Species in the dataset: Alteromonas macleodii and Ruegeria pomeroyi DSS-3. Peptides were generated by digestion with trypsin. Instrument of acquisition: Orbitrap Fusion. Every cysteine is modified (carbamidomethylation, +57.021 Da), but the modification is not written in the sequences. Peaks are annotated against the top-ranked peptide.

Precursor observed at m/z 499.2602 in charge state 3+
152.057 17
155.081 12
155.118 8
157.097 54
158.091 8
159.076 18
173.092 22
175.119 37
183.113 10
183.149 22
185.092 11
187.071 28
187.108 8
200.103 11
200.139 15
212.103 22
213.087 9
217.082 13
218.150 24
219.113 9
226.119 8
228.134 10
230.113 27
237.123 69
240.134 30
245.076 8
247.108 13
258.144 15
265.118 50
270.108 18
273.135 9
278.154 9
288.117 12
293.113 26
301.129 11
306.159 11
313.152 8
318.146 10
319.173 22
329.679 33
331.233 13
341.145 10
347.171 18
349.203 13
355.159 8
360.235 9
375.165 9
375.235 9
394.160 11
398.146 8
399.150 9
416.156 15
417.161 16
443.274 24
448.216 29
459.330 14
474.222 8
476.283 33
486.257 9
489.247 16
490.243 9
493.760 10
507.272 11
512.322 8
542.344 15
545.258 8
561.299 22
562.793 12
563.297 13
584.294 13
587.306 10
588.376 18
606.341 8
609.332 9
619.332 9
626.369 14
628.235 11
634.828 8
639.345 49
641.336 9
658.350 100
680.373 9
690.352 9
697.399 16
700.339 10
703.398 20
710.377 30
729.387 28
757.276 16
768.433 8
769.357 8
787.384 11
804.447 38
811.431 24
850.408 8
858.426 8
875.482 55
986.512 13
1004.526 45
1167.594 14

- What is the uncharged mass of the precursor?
  By the relation M = (m/z − 1.00728) × 3, M is 1494.759 Da.

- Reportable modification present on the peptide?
  No, none to report.

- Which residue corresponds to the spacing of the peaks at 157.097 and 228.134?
  They sit 71.037 apart, and that matches alanine (A) (residue mass 71.037).

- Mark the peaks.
  218.150 (y2), 331.233 (y3), 459.330 (y4), 588.376 (y5), 703.398 (y6), 804.447 (y7), 875.482 (y8), 1004.526 (y9), 1167.594 (y10), 584.294 (y10^2), 634.828 (y11^2), 157.097 (b2), 228.134 (b3), 986.512 (y9-H2O), 493.760 (y9-H2O^2), 200.139 (a3), 212.103 (internal-GAT-H2O), 230.113 (internal-GAT), 270.108 (internal-ATD-H2O), 288.117 (internal-ATD), 394.160 (internal-TYE), 417.161 (internal-EATD), 474.222 (internal-TDEK), 486.257 (internal-DEKI)

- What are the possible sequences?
  VGATYEATDEKIAK
Chance of being right: 99%
Alternative assignments: none close
Probable co-eluting peptide: NKVVANAAAPIEGSR (3+, m/z 499.61): 175.119 (y1), 319.173 (y3), 448.216 (y4), 512.322 (b5), 561.299 (y5), 658.350 (y6), 697.399 (b7), 729.387 (y7), 768.433 (b8)